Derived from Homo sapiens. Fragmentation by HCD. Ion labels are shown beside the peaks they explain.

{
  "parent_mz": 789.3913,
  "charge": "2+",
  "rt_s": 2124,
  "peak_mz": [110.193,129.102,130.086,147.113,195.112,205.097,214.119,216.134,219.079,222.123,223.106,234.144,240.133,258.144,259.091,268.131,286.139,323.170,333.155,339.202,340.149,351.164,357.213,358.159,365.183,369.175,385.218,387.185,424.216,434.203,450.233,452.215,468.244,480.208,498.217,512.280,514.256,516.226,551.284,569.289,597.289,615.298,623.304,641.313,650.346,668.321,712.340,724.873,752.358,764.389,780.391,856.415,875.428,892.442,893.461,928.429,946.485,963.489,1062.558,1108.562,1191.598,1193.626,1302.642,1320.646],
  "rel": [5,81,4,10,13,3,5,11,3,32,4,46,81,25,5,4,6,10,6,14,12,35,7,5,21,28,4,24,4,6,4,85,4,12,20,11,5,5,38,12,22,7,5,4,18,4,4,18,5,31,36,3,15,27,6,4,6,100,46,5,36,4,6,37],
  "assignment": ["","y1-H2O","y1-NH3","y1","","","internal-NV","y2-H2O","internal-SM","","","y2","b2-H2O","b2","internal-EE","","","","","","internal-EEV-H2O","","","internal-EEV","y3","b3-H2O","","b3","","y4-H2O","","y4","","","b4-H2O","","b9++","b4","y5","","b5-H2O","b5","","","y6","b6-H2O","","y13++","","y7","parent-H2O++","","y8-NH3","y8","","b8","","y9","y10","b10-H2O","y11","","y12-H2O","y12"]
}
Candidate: EKEEVAQNVVSMSK
Probability correct: 99%
Modified residues: none
Molecular formula: C65H112N18O25S
Monoisotopic mass: 1576.7767 Da
Mass error: -5.5 ppm
Intensity explained: 80%
Protein: N-myc-interactor (NMI, Q13287)
Order not fixed by the main ion series: none